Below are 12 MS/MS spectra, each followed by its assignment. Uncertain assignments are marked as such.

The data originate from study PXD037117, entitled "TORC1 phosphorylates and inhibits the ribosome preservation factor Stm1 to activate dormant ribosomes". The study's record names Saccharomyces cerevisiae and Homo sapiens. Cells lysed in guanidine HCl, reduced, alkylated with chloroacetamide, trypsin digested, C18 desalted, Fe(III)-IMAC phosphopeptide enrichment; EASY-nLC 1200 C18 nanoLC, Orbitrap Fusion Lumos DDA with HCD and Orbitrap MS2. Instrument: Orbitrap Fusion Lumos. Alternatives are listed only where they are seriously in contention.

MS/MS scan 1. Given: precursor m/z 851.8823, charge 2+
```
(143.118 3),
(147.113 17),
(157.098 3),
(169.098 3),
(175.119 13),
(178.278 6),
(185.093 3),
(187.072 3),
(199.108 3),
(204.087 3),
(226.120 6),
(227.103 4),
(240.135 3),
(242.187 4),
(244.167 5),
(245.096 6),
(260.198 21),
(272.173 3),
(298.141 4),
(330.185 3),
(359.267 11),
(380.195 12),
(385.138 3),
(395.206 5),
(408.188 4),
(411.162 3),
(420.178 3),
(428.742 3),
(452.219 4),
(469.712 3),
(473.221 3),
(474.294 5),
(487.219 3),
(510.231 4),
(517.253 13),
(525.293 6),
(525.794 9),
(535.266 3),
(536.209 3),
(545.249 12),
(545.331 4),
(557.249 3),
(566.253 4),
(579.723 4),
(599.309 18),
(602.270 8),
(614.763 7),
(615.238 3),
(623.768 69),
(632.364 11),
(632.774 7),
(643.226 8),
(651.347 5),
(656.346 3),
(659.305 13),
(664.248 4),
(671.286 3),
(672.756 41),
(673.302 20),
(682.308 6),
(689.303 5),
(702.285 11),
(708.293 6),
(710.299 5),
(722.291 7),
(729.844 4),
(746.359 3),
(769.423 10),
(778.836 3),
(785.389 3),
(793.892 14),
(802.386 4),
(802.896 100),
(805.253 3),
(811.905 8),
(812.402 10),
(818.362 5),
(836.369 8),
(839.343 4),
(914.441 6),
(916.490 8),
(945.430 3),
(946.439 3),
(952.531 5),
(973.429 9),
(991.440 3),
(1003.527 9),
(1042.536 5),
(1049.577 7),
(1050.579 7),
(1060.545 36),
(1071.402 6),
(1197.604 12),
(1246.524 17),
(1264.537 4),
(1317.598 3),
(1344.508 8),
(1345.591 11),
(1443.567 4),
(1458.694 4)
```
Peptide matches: unknown

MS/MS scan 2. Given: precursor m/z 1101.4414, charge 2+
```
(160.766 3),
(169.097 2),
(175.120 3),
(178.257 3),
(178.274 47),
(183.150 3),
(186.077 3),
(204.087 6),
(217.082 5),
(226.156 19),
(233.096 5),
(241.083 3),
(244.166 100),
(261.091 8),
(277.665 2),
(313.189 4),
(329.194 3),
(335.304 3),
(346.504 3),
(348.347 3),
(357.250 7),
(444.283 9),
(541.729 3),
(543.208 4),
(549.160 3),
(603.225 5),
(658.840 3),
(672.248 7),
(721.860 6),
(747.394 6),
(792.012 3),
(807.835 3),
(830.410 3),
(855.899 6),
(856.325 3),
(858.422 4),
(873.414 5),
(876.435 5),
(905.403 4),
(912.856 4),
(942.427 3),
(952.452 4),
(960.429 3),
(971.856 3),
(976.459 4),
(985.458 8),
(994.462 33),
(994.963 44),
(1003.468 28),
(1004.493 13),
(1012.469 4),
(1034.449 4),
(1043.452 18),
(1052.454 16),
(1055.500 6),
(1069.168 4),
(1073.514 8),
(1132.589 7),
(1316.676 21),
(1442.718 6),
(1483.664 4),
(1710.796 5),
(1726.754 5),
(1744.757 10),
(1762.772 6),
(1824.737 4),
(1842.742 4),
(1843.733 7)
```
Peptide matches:
* MES[Phospho]SFGS[Phospho]PSKQESSESLPK (moderate, 65%)
* MESS[Phospho]FGS[Phospho]PSKQESSESLPK (very weak, 35%)
Too few site-determining ions to place the modification firmly.
Explained peaks (first sequence): [(244.166, "y(2)"), (357.250, "y(3)"), (444.283, "y(4)"), (747.394, "y(7)"), (876.435, "y(8)"), (1004.493, "y(9)"), (1132.589, "y(10)"), (1316.676, "y(12)"), (658.840, "y(12)²⁺"), (1483.664, "y(13)"), (261.091, "b(2)"), (226.156, "y(2)-H2O"), (858.422, "y(8)-H2O"), (1442.718, "y(14)-H3PO4"), (721.860, "y(14)-H3PO4²⁺"), (233.096, "a(2)"), (1052.454, "prec-H3PO4²⁺"), (313.189, "int(PSK)")]

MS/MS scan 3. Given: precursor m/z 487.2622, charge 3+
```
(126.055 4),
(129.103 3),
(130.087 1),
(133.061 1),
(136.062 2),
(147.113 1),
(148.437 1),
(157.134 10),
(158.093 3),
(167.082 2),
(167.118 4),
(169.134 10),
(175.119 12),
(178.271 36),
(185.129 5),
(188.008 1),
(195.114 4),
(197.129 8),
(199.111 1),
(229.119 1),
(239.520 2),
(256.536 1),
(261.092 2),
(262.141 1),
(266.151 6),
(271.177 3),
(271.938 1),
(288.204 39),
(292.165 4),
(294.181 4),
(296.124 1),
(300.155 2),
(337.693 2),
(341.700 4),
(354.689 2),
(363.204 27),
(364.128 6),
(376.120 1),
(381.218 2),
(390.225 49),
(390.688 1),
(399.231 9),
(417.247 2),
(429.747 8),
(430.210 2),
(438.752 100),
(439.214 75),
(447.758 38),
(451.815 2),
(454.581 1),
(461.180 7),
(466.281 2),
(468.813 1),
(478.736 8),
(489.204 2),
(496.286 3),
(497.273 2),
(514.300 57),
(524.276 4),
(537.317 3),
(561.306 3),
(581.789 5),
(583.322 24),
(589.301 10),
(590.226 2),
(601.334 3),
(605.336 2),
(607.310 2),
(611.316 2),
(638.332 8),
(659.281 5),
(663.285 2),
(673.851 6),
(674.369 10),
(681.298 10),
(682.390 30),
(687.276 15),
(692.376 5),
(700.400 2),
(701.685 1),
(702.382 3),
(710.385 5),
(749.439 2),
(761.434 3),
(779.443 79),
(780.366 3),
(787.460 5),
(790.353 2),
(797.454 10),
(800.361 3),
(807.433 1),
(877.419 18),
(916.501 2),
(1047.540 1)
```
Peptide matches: unidentified

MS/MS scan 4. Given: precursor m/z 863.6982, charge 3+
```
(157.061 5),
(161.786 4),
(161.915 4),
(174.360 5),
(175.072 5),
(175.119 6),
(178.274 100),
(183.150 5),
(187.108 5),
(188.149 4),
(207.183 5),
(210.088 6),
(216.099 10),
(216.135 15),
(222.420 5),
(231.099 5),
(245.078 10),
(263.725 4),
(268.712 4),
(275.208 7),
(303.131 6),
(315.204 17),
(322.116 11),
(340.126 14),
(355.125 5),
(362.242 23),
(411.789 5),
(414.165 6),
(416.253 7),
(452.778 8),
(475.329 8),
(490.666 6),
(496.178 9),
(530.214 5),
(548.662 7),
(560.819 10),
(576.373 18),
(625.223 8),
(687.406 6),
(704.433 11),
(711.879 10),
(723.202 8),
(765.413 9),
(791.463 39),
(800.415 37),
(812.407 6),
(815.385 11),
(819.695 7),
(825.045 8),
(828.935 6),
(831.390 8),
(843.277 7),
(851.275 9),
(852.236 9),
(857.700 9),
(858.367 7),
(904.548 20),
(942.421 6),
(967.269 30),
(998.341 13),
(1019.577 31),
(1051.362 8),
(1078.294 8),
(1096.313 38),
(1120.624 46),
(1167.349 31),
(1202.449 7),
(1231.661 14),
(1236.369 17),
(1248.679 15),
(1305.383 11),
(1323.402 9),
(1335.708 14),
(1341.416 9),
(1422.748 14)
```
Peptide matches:
* DSHS[Phospho]SEEDEASSQTDLSQTISKK (weak, 60%)
* DSHSS[Phospho]EEDEASSQTDLSQTISKK (very weak, 35%)
Too few site-determining ions to place the modification firmly.
Explained peaks (first sequence): [(275.208, "y(2)"), (362.242, "y(3)"), (475.329, "y(4)"), (576.373, "y(5)"), (704.433, "y(6)"), (791.463, "y(7)"), (904.548, "y(8)"), (452.778, "y(8)²⁺"), (1019.577, "y(9)"), (1120.624, "y(10)"), (560.819, "y(10)²⁺"), (1248.679, "y(11)"), (1335.708, "y(12)"), (1422.748, "y(13)"), (711.879, "y(13)²⁺"), (340.126, "b(3)"), (723.202, "b(6)"), (852.236, "b(7)"), (967.269, "b(8)"), (1096.313, "b(9)"), (548.662, "b(9)²⁺"), (1167.349, "b(10)"), (1341.416, "b(12)"), (843.277, "b(15)²⁺"), (687.406, "y(6)-NH3"), (1231.661, "y(11)-NH3"), (322.116, "b(3)-H2O"), (496.178, "b(5)-H3PO4"), (625.223, "b(6)-H3PO4"), (998.341, "b(9)-H3PO4"), (1078.294, "b(9)-H2O"), (1236.369, "b(11)-H2O"), (1323.402, "b(12)-H2O"), (175.072, "a(2)"), (857.700, "prec-H2O³⁺"), (216.099, "int(SQ)"), (216.135, "int(SK)"), (245.078, "int(ED)"), (303.131, "int(SSQ)")]

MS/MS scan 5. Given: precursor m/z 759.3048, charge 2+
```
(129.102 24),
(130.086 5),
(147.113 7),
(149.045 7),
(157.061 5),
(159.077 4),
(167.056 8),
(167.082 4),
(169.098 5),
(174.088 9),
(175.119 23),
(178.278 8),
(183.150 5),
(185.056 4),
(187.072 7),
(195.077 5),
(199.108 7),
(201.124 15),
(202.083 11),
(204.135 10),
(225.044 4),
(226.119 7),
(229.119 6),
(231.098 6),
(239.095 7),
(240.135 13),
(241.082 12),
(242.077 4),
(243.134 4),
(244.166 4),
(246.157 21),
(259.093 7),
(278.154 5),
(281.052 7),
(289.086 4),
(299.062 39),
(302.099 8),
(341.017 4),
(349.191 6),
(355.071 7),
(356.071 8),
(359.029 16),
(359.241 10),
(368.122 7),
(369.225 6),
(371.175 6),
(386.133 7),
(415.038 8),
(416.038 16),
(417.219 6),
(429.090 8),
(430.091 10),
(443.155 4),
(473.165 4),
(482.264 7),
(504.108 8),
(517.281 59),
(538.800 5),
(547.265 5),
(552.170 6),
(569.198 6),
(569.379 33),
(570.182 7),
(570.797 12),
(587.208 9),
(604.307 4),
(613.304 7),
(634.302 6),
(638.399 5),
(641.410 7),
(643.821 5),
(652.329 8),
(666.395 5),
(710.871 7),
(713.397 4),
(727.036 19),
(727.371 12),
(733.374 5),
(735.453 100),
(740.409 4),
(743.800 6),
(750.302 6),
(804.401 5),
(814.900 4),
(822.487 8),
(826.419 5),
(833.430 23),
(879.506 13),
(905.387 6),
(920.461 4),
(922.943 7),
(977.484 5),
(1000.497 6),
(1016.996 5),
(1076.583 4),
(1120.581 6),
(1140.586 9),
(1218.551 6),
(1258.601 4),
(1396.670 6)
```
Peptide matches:
* NSGS[Phospho]DGSPS[Phospho]PLLAR (very strong, 98%)
Mods: phosphorylation on S4 and phosphorylation on S9; Error: -0.6 ppm; Order not fixed by the main ion series: N1-S2, G3-D5, P8-S9, P10-L11
Explained peaks: [(175.119, "y(1)"), (246.157, "y(2)"), (359.241, "y(3)"), (569.379, "y(5)"), (833.430, "y(7)"), (417.219, "y(7)²⁺"), (920.461, "y(8)"), (977.484, "y(9)"), (202.083, "b(2)"), (638.399, "y(6)-H3PO4"), (735.453, "y(7)-H3PO4"), (822.487, "y(8)-H3PO4"), (879.506, "y(9)-H3PO4"), (1218.551, "y(12)-H3PO4"), (185.056, "b(2)-NH3"), (242.077, "b(3)-NH3"), (443.155, "b(5)-H3PO4"), (587.208, "b(7)-H3PO4"), (174.088, "a(2)"), (750.302, "prec-H2O²⁺")]

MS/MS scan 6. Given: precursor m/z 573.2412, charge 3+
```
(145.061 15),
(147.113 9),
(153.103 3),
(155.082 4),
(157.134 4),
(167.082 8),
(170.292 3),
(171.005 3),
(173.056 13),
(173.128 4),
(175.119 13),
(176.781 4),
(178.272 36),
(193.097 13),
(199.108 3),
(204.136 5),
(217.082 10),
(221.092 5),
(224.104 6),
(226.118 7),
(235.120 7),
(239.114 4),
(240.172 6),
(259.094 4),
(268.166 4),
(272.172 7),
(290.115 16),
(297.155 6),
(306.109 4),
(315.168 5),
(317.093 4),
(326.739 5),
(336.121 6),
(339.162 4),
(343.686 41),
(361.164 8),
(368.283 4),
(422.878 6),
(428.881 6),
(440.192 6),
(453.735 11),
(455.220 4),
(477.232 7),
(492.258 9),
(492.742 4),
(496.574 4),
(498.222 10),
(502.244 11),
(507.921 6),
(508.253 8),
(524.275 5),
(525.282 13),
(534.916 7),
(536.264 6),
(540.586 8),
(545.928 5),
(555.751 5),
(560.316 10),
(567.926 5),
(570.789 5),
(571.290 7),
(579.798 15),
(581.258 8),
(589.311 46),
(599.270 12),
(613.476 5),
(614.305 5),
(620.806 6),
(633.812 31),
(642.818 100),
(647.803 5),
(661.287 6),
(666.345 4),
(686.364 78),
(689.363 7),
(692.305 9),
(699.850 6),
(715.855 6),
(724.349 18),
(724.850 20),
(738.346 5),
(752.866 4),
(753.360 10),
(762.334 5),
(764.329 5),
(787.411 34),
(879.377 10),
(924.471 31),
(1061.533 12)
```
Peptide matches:
* DGYGS[Phospho]PHHTPPYGPR (very strong, 99%)
Mods: phosphorylation on S5; Error: -1.6 ppm; Order not fixed by the main ion series: D1-G2, G4-S5, Y12-G13
Explained peaks: [(175.119, "y(1)"), (272.172, "y(2)"), (492.258, "y(4)"), (589.311, "y(5)"), (686.364, "y(6)"), (343.686, "y(6)²⁺"), (787.411, "y(7)"), (924.471, "y(8)"), (1061.533, "y(9)"), (579.798, "y(10)²⁺"), (173.056, "b(2)"), (336.121, "b(3)"), (453.735, "y(8)-H2O²⁺"), (570.789, "y(10)-H2O²⁺"), (614.305, "y(11)-H3PO4²⁺"), (642.818, "y(12)-H3PO4²⁺"), (724.349, "y(13)-H3PO4²⁺"), (764.329, "y(13)-H2O²⁺"), (752.866, "y(14)-H3PO4²⁺"), (145.061, "a(2)"), (540.586, "prec-H3PO4³⁺"), (155.082, "int(GP)"), (193.097, "int(GY-CO)"), (199.108, "int(TP)"), (221.092, "int(GY)"), (235.120, "int(PH)"), (239.114, "int(HT)"), (571.290, "y(10)-H2O²⁺ 13C"), (724.850, "y(13)-H3PO4²⁺ 13C")]

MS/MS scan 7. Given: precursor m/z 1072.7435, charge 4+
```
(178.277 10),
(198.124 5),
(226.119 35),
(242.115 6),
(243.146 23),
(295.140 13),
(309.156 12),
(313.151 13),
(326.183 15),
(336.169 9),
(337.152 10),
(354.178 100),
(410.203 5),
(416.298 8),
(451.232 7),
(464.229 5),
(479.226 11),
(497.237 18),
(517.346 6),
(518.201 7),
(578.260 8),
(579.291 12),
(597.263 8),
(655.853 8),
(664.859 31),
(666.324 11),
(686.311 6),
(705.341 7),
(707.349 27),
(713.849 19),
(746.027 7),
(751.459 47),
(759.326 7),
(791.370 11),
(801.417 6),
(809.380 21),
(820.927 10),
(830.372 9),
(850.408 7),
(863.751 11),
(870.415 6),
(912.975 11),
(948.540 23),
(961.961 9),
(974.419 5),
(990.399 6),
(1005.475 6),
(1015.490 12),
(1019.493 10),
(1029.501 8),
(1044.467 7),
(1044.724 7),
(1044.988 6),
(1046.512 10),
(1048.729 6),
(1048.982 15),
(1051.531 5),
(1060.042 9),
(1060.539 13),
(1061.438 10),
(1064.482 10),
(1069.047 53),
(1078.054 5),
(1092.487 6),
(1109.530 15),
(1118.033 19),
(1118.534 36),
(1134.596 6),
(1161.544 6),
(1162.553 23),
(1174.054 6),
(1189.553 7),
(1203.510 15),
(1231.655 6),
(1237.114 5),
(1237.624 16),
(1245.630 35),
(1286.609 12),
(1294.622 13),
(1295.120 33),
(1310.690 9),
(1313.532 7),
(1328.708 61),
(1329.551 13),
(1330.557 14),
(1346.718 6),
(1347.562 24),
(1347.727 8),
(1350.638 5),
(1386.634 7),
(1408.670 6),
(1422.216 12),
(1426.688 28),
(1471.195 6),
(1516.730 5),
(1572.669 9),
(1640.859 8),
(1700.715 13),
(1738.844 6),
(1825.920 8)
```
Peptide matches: not identified

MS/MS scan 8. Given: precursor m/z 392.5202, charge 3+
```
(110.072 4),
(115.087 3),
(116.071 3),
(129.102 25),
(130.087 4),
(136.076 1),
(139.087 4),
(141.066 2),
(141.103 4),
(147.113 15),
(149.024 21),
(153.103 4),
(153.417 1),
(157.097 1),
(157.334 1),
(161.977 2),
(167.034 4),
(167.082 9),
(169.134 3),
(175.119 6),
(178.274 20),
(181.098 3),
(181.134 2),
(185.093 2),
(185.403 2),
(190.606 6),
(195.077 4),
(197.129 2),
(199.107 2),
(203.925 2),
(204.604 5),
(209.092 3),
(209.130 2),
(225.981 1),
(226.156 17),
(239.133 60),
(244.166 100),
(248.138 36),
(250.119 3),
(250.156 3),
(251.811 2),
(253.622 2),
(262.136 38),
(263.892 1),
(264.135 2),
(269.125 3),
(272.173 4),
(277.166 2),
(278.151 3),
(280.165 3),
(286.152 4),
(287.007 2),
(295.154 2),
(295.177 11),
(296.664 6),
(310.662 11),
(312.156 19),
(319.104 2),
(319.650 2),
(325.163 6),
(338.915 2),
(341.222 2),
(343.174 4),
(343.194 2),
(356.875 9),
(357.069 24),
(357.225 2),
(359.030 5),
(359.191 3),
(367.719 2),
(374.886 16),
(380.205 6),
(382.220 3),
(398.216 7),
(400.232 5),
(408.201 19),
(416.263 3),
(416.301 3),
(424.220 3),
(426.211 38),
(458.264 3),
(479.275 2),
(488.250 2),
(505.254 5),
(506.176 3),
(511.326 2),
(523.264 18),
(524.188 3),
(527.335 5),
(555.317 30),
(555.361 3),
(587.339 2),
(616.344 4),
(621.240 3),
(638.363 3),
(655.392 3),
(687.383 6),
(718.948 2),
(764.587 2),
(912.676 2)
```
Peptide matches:
* ERGT[Phospho]PPVDPK (very strong, 99%)
Mods: phosphorylation on T4; Error: +0.4 ppm; Order not fixed by the main ion series: E1-R2
Explained peaks: [(147.113, "y(1)"), (244.166, "y(2)"), (359.191, "y(3)"), (458.264, "y(4)"), (555.317, "y(5)"), (286.152, "b(2)"), (343.174, "b(3)"), (524.188, "b(4)"), (621.240, "b(5)"), (129.102, "y(1)-H2O"), (130.087, "y(1)-NH3"), (226.156, "y(2)-H2O"), (269.125, "b(2)-NH3"), (325.163, "b(3)-H2O"), (426.211, "b(4)-H3PO4"), (506.176, "b(4)-H2O"), (523.264, "b(5)-H3PO4"), (262.136, "b(5)-H3PO4²⁺"), (310.662, "b(6)-H3PO4²⁺"), (312.156, "int(PVD)")]

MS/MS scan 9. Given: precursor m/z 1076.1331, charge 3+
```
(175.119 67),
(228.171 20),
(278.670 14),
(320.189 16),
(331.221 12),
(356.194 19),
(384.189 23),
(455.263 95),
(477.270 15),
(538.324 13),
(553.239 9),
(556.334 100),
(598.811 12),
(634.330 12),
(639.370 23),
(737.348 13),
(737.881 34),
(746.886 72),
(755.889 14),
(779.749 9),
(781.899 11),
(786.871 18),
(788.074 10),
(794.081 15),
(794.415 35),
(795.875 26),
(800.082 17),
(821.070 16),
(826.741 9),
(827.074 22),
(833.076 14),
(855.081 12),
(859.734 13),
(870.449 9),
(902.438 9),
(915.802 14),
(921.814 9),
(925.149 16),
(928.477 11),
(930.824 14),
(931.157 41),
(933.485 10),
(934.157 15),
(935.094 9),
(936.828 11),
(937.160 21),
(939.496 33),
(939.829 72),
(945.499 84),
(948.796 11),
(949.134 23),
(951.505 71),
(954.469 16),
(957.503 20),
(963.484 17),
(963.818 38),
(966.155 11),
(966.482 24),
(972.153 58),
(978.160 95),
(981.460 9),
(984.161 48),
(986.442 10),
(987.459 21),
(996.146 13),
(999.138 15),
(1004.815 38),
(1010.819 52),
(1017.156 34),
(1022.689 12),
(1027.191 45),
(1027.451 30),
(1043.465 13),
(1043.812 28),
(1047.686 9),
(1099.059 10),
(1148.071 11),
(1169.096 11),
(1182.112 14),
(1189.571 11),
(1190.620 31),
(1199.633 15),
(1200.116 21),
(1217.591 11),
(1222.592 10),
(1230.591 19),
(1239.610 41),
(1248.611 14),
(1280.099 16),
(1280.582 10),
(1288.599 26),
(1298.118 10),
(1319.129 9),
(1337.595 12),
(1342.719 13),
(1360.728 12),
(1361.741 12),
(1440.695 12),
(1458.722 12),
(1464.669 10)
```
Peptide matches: no peptide assigned

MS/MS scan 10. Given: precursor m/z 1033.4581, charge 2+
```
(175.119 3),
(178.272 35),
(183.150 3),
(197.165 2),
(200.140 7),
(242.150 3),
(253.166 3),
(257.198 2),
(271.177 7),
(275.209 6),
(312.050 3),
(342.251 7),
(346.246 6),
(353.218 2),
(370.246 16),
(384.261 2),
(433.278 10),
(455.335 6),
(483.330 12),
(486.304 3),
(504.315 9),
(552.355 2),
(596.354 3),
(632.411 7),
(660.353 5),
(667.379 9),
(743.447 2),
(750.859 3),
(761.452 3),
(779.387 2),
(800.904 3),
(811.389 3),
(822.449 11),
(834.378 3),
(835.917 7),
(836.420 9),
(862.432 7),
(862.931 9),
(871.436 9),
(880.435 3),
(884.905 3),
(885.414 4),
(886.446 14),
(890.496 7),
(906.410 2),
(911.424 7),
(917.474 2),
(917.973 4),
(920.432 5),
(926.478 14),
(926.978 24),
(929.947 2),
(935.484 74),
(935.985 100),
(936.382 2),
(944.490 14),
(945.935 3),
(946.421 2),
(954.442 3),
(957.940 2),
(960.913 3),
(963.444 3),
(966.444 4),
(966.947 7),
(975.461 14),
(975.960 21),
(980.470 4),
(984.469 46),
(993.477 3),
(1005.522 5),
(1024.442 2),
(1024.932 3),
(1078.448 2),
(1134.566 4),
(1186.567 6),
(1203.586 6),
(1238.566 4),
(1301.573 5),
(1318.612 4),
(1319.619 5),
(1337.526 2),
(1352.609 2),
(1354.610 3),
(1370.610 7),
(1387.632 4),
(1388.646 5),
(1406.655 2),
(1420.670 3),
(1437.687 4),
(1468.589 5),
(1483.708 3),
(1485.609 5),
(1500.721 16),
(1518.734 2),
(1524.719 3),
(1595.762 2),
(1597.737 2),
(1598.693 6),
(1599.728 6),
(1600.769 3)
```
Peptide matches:
* KAAVLS[Phospho]DS[Phospho]EDEEKASAKK (very strong, 99%)
Mods: phosphorylation on S6 and phosphorylation on S8; Error: -0.1 ppm; Order not fixed by the main ion series: K1-A2, S6-D7
Explained peaks: [(275.209, "y(2)"), (346.246, "y(3)"), (433.278, "y(4)"), (504.315, "y(5)"), (632.411, "y(6)"), (761.452, "y(7)"), (890.496, "y(8)"), (1005.522, "y(9)"), (1134.566, "y(10)"), (1301.573, "y(11)"), (200.140, "b(2)"), (271.177, "b(3)"), (370.246, "b(4)"), (483.330, "b(5)"), (257.198, "y(2)-H2O"), (486.304, "y(5)-H2O"), (743.447, "y(7)-H2O"), (1203.586, "y(11)-H3PO4"), (1318.612, "y(12)-H3PO4"), (1485.609, "y(13)-H3PO4"), (1598.693, "y(14)-H3PO4"), (884.905, "y(16)-H3PO4²⁺"), (920.432, "y(17)-H3PO4²⁺"), (253.166, "b(3)-H2O"), (353.218, "b(4)-NH3"), (552.355, "b(6)-H3PO4"), (667.379, "b(7)-H3PO4"), (834.378, "b(8)-H3PO4"), (1078.448, "b(10)-H3PO4"), (911.424, "b(17)-H3PO4²⁺"), (342.251, "a(4)"), (455.335, "a(5)"), (984.469, "prec-H3PO4²⁺"), (242.150, "int(AAV)"), (885.414, "y(16)-H3PO4²⁺ 13C"), (1319.619, "y(12)-H3PO4 13C")]

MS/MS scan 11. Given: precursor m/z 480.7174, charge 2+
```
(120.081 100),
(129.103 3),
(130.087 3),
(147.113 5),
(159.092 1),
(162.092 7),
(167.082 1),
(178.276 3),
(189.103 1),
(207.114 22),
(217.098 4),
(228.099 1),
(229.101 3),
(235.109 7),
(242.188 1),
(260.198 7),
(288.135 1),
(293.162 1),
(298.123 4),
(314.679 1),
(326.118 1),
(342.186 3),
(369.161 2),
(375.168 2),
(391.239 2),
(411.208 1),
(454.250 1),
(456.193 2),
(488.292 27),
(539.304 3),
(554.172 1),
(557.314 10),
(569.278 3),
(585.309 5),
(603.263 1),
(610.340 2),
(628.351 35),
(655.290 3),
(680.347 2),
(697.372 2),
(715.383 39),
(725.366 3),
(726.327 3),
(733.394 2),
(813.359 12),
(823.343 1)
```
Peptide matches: no reliable match

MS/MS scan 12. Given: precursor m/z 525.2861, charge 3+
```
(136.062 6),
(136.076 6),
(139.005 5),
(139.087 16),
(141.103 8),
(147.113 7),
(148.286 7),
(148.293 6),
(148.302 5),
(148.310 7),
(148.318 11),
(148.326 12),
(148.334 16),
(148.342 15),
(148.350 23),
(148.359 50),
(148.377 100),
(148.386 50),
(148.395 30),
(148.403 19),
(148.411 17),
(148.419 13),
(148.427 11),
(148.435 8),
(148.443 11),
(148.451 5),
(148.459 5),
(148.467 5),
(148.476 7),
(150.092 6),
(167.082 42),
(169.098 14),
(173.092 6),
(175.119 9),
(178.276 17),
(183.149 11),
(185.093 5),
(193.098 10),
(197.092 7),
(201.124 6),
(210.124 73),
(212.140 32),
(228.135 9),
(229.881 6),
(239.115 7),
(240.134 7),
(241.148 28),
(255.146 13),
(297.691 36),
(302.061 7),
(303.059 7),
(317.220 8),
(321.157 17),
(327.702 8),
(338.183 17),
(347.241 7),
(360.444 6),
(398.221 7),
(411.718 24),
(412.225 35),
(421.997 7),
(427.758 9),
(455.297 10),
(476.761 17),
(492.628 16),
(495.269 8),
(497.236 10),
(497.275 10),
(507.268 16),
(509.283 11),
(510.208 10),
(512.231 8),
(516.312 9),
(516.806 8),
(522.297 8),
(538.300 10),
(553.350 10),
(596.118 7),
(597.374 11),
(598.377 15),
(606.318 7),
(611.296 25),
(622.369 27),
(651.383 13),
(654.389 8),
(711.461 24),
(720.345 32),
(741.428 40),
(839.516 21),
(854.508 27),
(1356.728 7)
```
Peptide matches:
* RSVS[Phospho]PLLSTHVLGK (strong, 85%)
* RS[Phospho]VSPLLSTHVLGK (very weak, 15%)
Too few site-determining ions to place the modification firmly.
Mods: phosphorylation on S4; Error: -1.5 ppm; Order not fixed by the main ion series: R1-S4, P5-L6, H10-V11, L12-G13
Explained peaks (first sequence): [(147.113, "y(1)"), (317.220, "y(3)"), (553.350, "y(5)"), (654.389, "y(6)"), (327.702, "y(6)²⁺"), (741.428, "y(7)"), (854.508, "y(8)"), (427.758, "y(8)²⁺"), (510.208, "b(4)"), (720.345, "b(6)"), (412.225, "b(4)-H3PO4"), (509.283, "b(5)-H3PO4"), (255.146, "b(5)-H3PO4²⁺"), (622.369, "b(6)-H3PO4"), (492.628, "prec-H3PO4³⁺")]